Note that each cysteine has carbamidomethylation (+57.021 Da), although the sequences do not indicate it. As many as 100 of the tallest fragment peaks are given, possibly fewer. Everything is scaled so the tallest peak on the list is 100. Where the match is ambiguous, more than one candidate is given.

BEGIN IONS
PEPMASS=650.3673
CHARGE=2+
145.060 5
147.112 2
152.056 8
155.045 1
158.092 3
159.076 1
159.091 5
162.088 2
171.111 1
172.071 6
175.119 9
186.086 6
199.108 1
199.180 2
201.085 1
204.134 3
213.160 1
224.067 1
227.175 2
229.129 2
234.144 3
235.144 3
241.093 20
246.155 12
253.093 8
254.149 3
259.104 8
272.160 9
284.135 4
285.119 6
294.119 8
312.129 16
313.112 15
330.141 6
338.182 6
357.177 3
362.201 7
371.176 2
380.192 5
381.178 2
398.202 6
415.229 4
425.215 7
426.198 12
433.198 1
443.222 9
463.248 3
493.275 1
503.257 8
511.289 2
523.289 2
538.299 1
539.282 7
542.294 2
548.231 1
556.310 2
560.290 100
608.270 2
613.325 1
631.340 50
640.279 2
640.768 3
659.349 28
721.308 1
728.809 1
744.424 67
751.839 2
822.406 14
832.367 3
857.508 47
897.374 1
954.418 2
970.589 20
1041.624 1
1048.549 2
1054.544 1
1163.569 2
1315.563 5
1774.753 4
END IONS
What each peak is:
147.11 → y1
204.13 → y2
362.20 → y4
463.25 → y5
631.34 → y7
744.42 → y8
857.51 → y9
970.59 → y10
1041.62 → y11
172.07 → b2
259.10 → b3
330.14 → b4
443.22 → b5
556.31 → b6
542.29 → y6-H2O
613.33 → y7-H2O
155.05 → b2-NH3
241.09 → b3-H2O
312.13 → b4-H2O
313.11 → b4-NH3
425.22 → b5-H2O
426.20 → b5-NH3
538.30 → b6-H2O
539.28 → b6-NH3
415.23 → a5
159.08 → internal-SA
171.11 → internal-PT-CO
199.11 → internal-PT
199.18 → internal-LI-CO
227.18 → internal-LI
254.15 → internal-SAL-H2O
272.16 → internal-SAL
357.18 → internal-APTS
Peptide candidates:
* GNSALIIAPTSAGK: secure
Molecular formula: C56H98N16O19
Mass error: +0.5 ppm
Cleavages seen: 10 of 13
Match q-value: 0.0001
Order taken from the database: G1-N2, A8-P9, S11-A12

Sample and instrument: The analysed material came from Caenorhabditis elegans. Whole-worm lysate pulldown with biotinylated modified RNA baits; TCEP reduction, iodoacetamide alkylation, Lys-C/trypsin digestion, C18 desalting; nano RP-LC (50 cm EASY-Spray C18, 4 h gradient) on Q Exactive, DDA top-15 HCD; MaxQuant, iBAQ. Sample details: material: whole worm lysate, RNA bait pulldown; time: gravid adult; medium: NGM plates with E. coli HB101. Proteins were digested with trypsin. Instrument | Q Exactive. Fragment m/z values are singly charged equivalents where a charge could be assigned, and as recorded otherwise.